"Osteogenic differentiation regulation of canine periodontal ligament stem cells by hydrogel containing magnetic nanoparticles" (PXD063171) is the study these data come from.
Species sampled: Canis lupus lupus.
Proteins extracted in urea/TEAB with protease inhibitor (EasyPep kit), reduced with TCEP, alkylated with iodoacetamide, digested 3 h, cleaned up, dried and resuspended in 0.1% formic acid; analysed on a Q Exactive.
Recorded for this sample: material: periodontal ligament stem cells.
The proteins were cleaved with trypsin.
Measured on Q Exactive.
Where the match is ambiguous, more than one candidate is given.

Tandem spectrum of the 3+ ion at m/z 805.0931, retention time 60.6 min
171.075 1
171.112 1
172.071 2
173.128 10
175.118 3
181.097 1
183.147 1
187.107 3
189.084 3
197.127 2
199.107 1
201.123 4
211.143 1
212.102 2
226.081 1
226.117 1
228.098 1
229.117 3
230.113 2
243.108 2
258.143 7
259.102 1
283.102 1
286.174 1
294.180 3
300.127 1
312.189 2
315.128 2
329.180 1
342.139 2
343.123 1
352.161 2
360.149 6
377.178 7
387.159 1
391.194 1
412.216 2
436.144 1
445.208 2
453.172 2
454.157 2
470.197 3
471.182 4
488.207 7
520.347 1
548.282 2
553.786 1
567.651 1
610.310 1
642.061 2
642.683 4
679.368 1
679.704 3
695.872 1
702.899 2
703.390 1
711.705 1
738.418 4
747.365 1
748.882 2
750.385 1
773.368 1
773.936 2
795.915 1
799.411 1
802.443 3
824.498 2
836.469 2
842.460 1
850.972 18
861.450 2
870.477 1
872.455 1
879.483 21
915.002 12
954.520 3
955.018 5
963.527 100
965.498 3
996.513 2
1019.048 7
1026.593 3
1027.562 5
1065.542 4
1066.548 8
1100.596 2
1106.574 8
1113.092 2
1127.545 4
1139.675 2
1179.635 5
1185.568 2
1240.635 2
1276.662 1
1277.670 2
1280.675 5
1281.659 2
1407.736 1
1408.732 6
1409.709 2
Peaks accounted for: 175.118: y1 +R | 836.469: y7 | 702.899: y13++ | 738.418: y14++ +A | 773.936: y15++ +A | 802.443: y16++ +G | 850.972: y17++ +P | 879.483: y18++ +G | 915.002: y19++ +A | 963.527: y20++ +P | 1027.562: y21++ +Q | 1113.092: y23++ +GN | 189.084: b2 +TS | 360.149: b4 +GN | 488.207: b5 +Q | 842.460: y17-NH3++ | 870.477: y18-H2O++ | 954.520: y20-H2O++ | 955.018: y20-NH3++ | 1019.048: y21-NH3++ | 171.075: b2-H2O | 228.098: b3-H2O | 342.139: b4-H2O | 343.123: b4-NH3 | 470.197: b5-H2O | 471.182: b5-NH3 | 799.411: precursor-NH3+++ | 172.071: internal GN | 212.102: internal GPG | 226.117: internal QP | 243.108: internal NQ | 259.102: internal SGN | 300.127: internal GNQ | 387.159: internal SGNQ
Putative peptide: TSGNQPAGPGAAAEALALLTSFGRR
Probability: 0.99
Monoisotopic mass: 2412.2510 Da
Bonds covered: 12 of 24
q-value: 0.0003
Neutral mass: 2412.257 Da
Residues the ladder does not order: T1-S2, G3-N4, A13-L18, L19-R24